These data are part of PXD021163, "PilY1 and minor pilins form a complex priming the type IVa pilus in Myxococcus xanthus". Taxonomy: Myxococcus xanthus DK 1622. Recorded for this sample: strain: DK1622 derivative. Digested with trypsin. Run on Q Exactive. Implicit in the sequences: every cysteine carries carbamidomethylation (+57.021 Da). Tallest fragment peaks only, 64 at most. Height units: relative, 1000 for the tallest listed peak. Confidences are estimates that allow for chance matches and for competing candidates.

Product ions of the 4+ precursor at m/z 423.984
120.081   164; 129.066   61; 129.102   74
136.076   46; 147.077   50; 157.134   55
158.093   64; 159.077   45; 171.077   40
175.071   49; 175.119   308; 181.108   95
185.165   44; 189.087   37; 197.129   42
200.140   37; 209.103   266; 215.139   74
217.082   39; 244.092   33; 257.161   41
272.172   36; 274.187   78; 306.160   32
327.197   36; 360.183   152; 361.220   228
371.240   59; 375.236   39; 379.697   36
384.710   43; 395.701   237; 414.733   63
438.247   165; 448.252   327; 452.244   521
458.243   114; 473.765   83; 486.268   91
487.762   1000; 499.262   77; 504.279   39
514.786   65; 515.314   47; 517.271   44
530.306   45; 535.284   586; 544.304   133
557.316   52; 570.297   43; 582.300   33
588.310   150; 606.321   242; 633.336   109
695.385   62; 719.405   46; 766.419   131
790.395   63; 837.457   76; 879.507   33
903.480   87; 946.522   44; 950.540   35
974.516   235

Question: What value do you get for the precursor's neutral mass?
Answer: Subtract 1.00728 from the m/z and multiply the result by 4: 1691.907 Da.

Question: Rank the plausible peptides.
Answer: HAAARPDALALASSSVR
Conf.: very strong

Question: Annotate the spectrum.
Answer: 175.119 = y1, 274.187 = y2, 361.220 = y3, 448.252 = y4, 535.284 = y5, 606.321 = y6, 719.405 = y7, 209.103 = b2, 360.183 = b7²⁺, 790.395 = b8, 395.701 = b8²⁺, 903.480 = b9, 452.244 = b9²⁺, 974.516 = b10, 487.762 = b10²⁺, 544.304 = b11²⁺, 158.093 = y1-NH3, 257.161 = y2-NH3, 517.271 = y5-H2O, 588.310 = y6-H2O, 181.108 = a2, 946.522 = a10, 147.077 = internal SS-CO, 159.077 = internal AS, 175.071 = internal SS